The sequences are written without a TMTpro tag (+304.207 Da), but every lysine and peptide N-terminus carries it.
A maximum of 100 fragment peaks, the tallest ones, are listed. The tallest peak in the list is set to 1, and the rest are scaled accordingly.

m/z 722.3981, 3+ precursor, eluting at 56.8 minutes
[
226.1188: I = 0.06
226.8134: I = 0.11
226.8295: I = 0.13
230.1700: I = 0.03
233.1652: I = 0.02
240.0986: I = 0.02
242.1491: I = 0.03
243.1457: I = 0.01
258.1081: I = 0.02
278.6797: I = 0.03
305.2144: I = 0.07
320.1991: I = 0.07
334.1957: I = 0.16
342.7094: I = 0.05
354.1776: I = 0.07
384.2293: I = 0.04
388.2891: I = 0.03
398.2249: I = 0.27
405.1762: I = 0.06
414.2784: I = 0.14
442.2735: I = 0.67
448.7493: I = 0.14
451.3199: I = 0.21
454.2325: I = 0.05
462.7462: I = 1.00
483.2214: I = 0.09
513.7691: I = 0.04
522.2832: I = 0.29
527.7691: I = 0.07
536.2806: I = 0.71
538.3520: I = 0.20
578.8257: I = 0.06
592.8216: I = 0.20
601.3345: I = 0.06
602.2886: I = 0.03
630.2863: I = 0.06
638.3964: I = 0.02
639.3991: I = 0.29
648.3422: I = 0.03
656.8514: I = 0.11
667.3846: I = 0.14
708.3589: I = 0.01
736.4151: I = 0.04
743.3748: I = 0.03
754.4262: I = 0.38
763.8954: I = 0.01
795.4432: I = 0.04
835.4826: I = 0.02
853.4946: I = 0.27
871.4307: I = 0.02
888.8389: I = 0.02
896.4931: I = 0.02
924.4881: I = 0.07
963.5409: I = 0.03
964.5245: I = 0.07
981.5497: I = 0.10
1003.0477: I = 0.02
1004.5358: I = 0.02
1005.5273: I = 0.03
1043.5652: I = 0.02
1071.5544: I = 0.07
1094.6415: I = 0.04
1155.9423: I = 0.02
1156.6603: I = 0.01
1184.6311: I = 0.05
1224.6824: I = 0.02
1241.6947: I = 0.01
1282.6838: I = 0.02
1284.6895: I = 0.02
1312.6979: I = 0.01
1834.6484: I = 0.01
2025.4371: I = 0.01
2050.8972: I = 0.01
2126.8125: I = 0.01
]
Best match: HPQQEFLQVDTSK - firm, 99%
PTMs: only the fixed ones
Chemical formula: C84[13C]14H155N21[15N]4O29
Theoretical neutral mass: 2164.1774 Da
Error: -2.3 ppm
Explained intensity: 81%
Precursor neutral mass: 2164.172 Da
Fragment annotation: 451.32 [y1], 538.35 [y2], 639.40 [y3], 754.43 [y4], 853.49 [y5], 981.55 [y6], 1094.64 [y7], 1241.69 [y8], 442.27 [b1], 667.38 [b3], 334.20 [b3^2], 795.44 [b4], 398.22 [b4^2], 924.49 [b5], 462.75 [b5^2], 1071.55 [b6], 536.28 [b6^2], 1184.63 [b7], 592.82 [b7^2], 1312.70 [b8], 656.85 [b8^2], 763.90 [b10^2], 736.42 [y4-18], 835.48 [y5-18], 963.54 [y6-18], 964.52 [y6-17], 1224.68 [y8-17], 454.23 [b5-17^2], 527.77 [b6-17^2], 648.34 [b8-17^2], 414.28 [a1], 896.49 [a5], 1043.57 [a6], 226.12 [internal PQ], 240.10 [internal QE-18], 242.15 [internal LQ], 258.11 [internal QE], 354.18 [internal PQQ], 405.18 [internal QEF], 483.22 [internal PQQE], 630.29 [internal PQQEF], 743.37 [internal PQQEFL], 305.21 [intact tag]

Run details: The peptides result from digestion with trypsin. The mass spectrometer was Orbitrap Fusion Lumos.